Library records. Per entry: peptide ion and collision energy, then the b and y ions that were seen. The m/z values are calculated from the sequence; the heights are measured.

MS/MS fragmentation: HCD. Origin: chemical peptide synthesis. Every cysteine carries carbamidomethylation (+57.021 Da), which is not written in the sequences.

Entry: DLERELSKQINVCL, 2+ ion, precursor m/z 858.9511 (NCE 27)
132.102; 3% [y1]
229.118; 11% [b2]
292.133; 99% [y2]
358.161; 3% [b3]
391.201; 16% [y3]
505.244; 17% [y4]
514.262; 10% [b4]
550.291; 15% [b9^2+]
606.833; 28% [b10^2+]
618.328; 11% [y5]
643.305; 13% [b5]
663.854; 31% [b11^2+]
680.374; 10% [y11^2+]
713.388; 100% [b12^2+]
744.896; 7% [y12^2+]
746.387; 11% [y6]
756.389; 51% [b6]
793.404; 51% [b13^2+]
801.438; 31% [y13^2+]
843.421; 33% [b7]
874.482; 6% [y7]
961.514; 9% [y8]
971.516; 42% [b8]
1099.574; 26% [b9]
1212.658; 31% [b10]
1326.701; 14% [b11]
1425.770; 7% [b12]

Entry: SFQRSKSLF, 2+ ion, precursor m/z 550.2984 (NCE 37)
166.086; 64% [y1]
235.108; 29% [b2]
279.170; 30% [y2]
363.166; 5% [b3]
366.202; 1% [y3]
367.701; 16% [b6^2+]
411.217; 100% [b7^2+]
433.248; 6% [y7^2+]
467.759; 38% [b8^2+]
494.297; 2% [y4]
506.782; 7% [y8^2+]
519.267; 32% [b4]
581.329; 3% [y5]
606.299; 20% [b5]
734.394; 91% [b6]
737.430; 12% [y6]
821.426; 45% [b7]
865.489; 33% [y7]
934.510; 9% [b8]
1012.557; 2% [y8]

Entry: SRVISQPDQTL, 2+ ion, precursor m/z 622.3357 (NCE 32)
132.102; 6% [y1]
233.150; 21% [y2]
244.140; 3% [b2]
272.166; 1% [b5^2+]
336.195; 1% [b6^2+]
361.208; 2% [y3]
384.722; 1% [b7^2+]
456.293; 20% [b4]
476.235; 1% [y4]
506.265; 1% [b9^2+]
543.325; 10% [b5]
556.788; 8% [b10^2+]
573.288; 19% [y5]
671.383; 100% [b6]
701.346; 1% [y6]
768.436; 1% [b7]
883.463; 42% [b8]
1011.522; 28% [b9]
1112.569; 3% [b10]

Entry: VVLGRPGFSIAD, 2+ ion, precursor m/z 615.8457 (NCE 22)
134.045; 5% [y1]
199.144; 96% [b2]
205.082; 56% [y2]
312.228; 16% [b3]
318.166; 6% [y3]
369.250; 2% [b4]
405.198; 8% [y4]
413.750; 1% [b8^2+]
457.266; 15% [b9^2+]
460.235; 1% [y9^2+]
513.808; 43% [b10^2+]
516.777; 56% [y10^2+]
525.351; 36% [b5]
549.327; 82% [b11^2+]
552.266; 1% [y5]
566.311; 11% [y11^2+]
679.425; 1% [b7]
706.341; 28% [y7]
826.493; 13% [b8]
862.442; 3% [y8]
913.525; 22% [b9]
919.463; 35% [y9]
1026.609; 42% [b10]
1032.547; 100% [y10]
1097.647; 2% [b11]
1131.616; 3% [y11]